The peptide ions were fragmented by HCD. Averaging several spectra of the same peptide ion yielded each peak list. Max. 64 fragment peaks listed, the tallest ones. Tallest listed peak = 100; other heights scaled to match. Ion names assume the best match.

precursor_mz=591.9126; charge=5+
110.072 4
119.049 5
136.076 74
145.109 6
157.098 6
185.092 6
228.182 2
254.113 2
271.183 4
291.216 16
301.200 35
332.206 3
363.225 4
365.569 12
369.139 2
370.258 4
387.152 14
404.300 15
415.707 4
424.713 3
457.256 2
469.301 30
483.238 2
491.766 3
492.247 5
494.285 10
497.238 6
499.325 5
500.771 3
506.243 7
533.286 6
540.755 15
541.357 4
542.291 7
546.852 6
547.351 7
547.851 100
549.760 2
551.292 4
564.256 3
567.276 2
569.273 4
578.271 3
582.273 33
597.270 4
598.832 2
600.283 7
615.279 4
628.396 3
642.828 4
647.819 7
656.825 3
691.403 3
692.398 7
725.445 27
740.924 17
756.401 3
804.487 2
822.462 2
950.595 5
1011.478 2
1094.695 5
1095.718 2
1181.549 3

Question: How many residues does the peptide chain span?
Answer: The peptide is 22 residues long.

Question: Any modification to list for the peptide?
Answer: The answer is yes: an iTRAQ 4-plex tag on the N-terminus, phosphorylation on S3, an iTRAQ 4-plex tag on K17 and an iTRAQ 4-plex tag on K22.

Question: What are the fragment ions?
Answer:
* 291.216 = y1
* 404.300 = y2
* 541.357 = y3
* 271.183 = y3(2+)
* 628.396 = y4
* 725.445 = y5
* 363.225 = y5(2+)
* 499.325 = y6(2+)
* 1094.695 = y7
* 547.851 = y7(2+)
* 365.569 = y7(3+)
* 692.398 = y10(2+)
* 740.924 = y11(2+)
* 494.285 = y11(3+)
* 822.462 = y12(2+)
* 567.276 = b3
* 424.713 = b6(2+)
* 1011.478 = b7
* 506.243 = b7(2+)
* 549.760 = b8(2+)
* 600.283 = b9(2+)
* 656.825 = b10(2+)
* 469.301 = b3-H3PO4
* 332.206 = b5-H3PO4(2+)
* 415.707 = b6-H2O(2+)
* 457.256 = b7-H3PO4(2+)
* 497.238 = b7-H2O(2+)
* 500.771 = b8-H3PO4(2+)
* 540.755 = b8-H2O(2+)
* 1181.549 = b9-H2O
* 551.292 = b9-H3PO4(2+)
* 647.819 = b10-H2O(2+)
* 157.098 = internal PS-CO
* 185.092 = internal PS
* 370.258 = internal PK(+144.10)
* 387.152 = internal PSSD
* 691.403 = internal PK(+144.10)PSH
* 756.401 = internal PSSDPK(+144.10)
* 804.487 = internal PK(+144.10)PSHL
* 110.072 = H immonium
* 136.076 = Y immonium
* 145.109 = tag ion

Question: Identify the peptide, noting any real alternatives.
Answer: (+144.10)-VRS(+79.97)PPSYSTLYPSSDPK(+144.10)PSHLK(+144.10), 0.98

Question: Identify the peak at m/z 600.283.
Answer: m/z 600.283 is identified as b9(2+), representing the first 9 residues (VRSPPSYST), charge 2+.